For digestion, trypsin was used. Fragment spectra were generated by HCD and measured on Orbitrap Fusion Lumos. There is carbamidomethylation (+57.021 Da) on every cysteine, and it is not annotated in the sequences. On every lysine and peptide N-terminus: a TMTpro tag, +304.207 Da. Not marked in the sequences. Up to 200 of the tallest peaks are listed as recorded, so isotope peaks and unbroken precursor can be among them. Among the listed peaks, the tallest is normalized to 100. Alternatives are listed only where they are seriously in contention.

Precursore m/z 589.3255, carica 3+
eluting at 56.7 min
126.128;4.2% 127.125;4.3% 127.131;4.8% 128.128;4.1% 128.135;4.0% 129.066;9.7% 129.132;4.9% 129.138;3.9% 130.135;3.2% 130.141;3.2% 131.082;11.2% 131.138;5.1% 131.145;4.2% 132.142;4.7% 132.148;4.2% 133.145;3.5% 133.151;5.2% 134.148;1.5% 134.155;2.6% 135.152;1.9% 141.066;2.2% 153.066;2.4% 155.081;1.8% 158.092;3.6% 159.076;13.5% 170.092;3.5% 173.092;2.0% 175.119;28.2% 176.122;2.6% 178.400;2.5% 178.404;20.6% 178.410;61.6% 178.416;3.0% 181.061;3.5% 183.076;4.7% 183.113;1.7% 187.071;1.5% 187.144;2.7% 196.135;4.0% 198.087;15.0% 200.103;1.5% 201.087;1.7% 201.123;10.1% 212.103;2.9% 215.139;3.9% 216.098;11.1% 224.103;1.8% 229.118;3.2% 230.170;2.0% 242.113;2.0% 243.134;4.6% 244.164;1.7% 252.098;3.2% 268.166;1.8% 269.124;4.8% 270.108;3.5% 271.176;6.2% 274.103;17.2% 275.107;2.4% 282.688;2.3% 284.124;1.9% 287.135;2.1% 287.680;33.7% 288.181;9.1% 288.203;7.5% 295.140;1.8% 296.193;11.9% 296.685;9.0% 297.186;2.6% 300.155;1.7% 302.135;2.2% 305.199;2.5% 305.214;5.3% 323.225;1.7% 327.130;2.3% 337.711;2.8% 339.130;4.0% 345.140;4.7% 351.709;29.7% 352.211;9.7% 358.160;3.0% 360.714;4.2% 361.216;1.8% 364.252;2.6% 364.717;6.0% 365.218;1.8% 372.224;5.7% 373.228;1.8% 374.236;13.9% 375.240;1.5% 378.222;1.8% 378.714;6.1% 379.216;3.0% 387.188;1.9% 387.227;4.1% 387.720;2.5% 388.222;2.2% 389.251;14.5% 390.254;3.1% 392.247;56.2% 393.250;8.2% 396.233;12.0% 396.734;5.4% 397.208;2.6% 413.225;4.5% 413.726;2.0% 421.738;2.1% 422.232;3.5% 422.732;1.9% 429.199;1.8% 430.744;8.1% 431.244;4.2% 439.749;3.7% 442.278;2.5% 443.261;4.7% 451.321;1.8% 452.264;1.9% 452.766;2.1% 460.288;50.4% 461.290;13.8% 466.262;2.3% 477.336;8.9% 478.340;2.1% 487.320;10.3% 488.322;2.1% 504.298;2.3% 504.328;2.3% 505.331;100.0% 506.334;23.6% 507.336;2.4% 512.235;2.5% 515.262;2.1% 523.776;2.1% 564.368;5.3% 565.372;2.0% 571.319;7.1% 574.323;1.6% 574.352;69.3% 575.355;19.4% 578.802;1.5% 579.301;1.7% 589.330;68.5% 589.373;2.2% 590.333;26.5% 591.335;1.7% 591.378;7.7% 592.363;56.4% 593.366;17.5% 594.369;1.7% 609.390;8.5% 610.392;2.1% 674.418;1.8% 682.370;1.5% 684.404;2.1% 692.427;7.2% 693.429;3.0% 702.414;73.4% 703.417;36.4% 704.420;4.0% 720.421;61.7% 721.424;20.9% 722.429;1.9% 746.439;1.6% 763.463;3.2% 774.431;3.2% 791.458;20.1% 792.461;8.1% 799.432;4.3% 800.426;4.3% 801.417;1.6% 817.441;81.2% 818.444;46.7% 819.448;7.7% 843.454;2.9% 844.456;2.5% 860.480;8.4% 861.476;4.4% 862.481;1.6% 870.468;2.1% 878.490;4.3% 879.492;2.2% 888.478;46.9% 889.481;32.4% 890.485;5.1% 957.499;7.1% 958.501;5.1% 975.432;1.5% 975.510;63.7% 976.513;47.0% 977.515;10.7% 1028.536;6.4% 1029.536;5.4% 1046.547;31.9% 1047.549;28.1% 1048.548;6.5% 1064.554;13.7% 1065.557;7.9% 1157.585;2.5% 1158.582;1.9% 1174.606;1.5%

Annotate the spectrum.
175.119 y1 +R
288.203 y2 +L
389.251 y3 +T
460.288 y4 +A
702.414 y6 +LE
351.709 y6 2+
817.441 y7 +D
888.478 y8 +A
975.510 y9 +S
1046.547 y10 +A
523.776 y10 2+
1174.606 y11 +Q
392.247 b1 +S
505.331 b2 +L
592.363 b3 +S
720.421 b4 +Q
791.458 b5 +A
878.490 b6 +S
1064.554 b8 +AD
158.092 y1-NH3
271.176 y2-NH3
372.224 y3-NH3
442.278 y4-H2O
443.261 y4-NH3
571.319 y5-H2O
684.404 y6-H2O
799.432 y7-H2O
870.468 y8-H2O
957.499 y9-H2O
1028.536 y10-H2O
515.262 y10-NH3 2+
1157.585 y11-NH3
578.802 y11-H2O 2+
487.320 b2-H2O
574.352 b3-H2O
774.431 b5-NH3
860.480 b6-H2O
364.252 a1
477.336 a2
564.368 a3
692.427 a4
763.463 a5
131.082 int. AS-CO
141.066 int. AS-H2O
155.081 int. AT-H2O
159.076 int. AS
173.092 int. AT
183.076 int. EA-H2O
183.113 int. LS-H2O
187.071 int. AD
187.144 int. TL-CO
198.087 int. SQ-H2O
200.103 int. QA
201.087 int. EA
201.123 int. LS
215.139 int. TL
216.098 int. SQ
229.118 int. DL
243.134 int. LE
269.124 int. SQA-H2O
274.103 int. SAD
284.124 int. EAT-H2O
287.135 int. SQA
300.155 int. ADL
302.135 int. EAT
345.140 int. ASAD
358.160 int. DLE
387.188 int. SADL
429.199 int. ADLE
305.214 cleaved tag
126.128 reporter ion
127.125 reporter ion
127.131 reporter ion
128.128 reporter ion
128.135 reporter ion
129.132 reporter ion
129.138 reporter ion
130.135 reporter ion
130.141 reporter ion
131.138 reporter ion
131.145 reporter ion
132.142 reporter ion
132.148 reporter ion
133.145 reporter ion
133.151 reporter ion
134.148 reporter ion
134.155 reporter ion
135.152 reporter ion
176.122 y1 isotope
275.107 int. SAD isotope
352.211 y6 2+ isotope
373.228 y3-NH3 isotope
390.254 y3 isotope
393.250 b1 isotope
461.290 y4 isotope
478.340 a2 isotope
488.322 b2-H2O isotope
506.334 b2 isotope
507.336 b2 2nd isotope
565.372 a3 isotope
575.355 b3-H2O isotope
579.301 y11-H2O 2+ isotope
593.366 b3 isotope
594.369 b3 2nd isotope
693.429 a4 isotope
703.417 y6 isotope
704.420 y6 2nd isotope
721.424 b4 isotope
722.429 b4 2nd isotope
792.461 b5 isotope
818.444 y7 isotope
819.448 y7 2nd isotope
861.476 b6-H2O isotope
862.481 b6-H2O 2nd isotope
879.492 b6 isotope
889.481 y8 isotope
890.485 y8 2nd isotope
958.501 y9-H2O isotope
976.513 y9 isotope
977.515 y9 2nd isotope
1029.536 y10-H2O isotope
1047.549 y10 isotope
1048.548 y10 2nd isotope
1065.557 b8 isotope
1158.582 y11-NH3 isotope

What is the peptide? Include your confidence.
1. SLSQASADLEATLR: 99%

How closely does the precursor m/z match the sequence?
The mass error is +0.2 ppm, as the calculated m/z is 589.3254.

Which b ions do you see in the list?
b1, b2, b3, b4, b5, b6 and b8.